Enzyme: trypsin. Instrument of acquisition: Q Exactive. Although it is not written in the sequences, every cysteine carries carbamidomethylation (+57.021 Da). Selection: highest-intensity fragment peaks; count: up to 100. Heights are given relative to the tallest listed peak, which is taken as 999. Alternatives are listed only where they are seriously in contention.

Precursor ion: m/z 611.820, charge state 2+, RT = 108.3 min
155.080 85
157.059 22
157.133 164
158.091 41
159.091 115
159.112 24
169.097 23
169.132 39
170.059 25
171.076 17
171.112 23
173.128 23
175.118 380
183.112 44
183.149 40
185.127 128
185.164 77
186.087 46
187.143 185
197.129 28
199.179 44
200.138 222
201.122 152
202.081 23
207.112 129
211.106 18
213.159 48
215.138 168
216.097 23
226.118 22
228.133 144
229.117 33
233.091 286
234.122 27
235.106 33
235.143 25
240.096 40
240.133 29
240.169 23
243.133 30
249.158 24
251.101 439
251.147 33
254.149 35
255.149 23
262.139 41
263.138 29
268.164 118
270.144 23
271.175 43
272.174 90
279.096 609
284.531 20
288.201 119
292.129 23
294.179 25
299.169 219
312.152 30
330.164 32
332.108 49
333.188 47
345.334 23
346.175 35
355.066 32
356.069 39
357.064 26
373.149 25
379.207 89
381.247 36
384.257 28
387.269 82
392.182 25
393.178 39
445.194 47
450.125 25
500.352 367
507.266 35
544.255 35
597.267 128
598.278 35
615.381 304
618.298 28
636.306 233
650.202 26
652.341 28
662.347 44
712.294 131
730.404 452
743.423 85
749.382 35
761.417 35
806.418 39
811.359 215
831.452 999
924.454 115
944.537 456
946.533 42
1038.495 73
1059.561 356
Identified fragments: 175.118 -> y1 | 288.201 -> y2 | 387.269 -> y3 | 500.352 -> y4 | 615.381 -> y5 | 730.404 -> y6 | 831.452 -> y7 | 944.537 -> y8 | 1059.561 -> y9 | 279.096 -> b2 | 392.182 -> b3 | 158.091 -> y1-NH3 | 271.175 -> y2-NH3 | 251.101 -> a2 | 185.164 -> internal LV-CO | 187.143 -> internal IT-CO | 197.129 -> internal IT-H2O | 201.122 -> internal DI-CO | 213.159 -> internal LV | 215.138 -> internal IT | 229.117 -> internal DI | 312.152 -> internal DIT-H2O | 330.164 -> internal DIT | 332.108 -> internal TDD | 445.194 -> internal DITD
Possible sequences: {"YDITDDLVLR": "99%"}
Modified residues: none
Formula: C54H87N13O19
Calculated mass: 1221.6241 Da
Share of listed intensity explained: 55%
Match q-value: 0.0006
Precursor neutral mass: 1221.625 Da
Order taken from the database: none